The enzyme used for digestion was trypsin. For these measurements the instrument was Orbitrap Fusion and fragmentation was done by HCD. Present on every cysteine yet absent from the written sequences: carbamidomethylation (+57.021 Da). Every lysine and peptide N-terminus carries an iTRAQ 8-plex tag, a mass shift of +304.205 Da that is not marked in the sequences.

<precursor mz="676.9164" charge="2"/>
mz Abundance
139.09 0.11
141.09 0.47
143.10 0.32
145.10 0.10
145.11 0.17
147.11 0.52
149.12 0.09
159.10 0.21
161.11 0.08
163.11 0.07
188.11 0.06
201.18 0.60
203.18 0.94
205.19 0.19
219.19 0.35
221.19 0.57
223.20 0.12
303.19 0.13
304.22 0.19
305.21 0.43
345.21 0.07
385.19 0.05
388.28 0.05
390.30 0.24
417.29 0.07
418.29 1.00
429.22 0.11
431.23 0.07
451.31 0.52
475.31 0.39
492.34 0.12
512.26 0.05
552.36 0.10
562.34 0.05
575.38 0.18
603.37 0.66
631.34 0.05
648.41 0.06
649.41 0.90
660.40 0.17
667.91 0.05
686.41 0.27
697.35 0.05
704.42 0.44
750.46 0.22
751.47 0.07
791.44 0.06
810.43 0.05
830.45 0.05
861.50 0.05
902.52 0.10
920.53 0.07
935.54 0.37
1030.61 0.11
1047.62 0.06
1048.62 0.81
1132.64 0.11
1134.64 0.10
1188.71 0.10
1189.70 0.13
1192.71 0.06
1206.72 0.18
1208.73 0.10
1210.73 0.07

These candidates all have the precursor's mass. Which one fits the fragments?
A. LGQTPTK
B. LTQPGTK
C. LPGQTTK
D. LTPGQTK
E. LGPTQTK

Chosen: A (LGQTPTK). Matching the b and y ions to the spectrum gives 10 for A, 5 for B, 5 for C, 5 for D and 6 for E.

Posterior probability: 0.99
Peak identities: 418.29 b1; 649.41 y3; 603.37 b3; 451.31 y1; 704.42 b4; 475.31 b2; 935.54 y6; 686.41 b4-H2O; 390.30 a1; 750.46 y4; 575.38 a3; 552.36 y2; 902.52 b6; 861.50 y5-NH3; 667.91 p-H2O 2+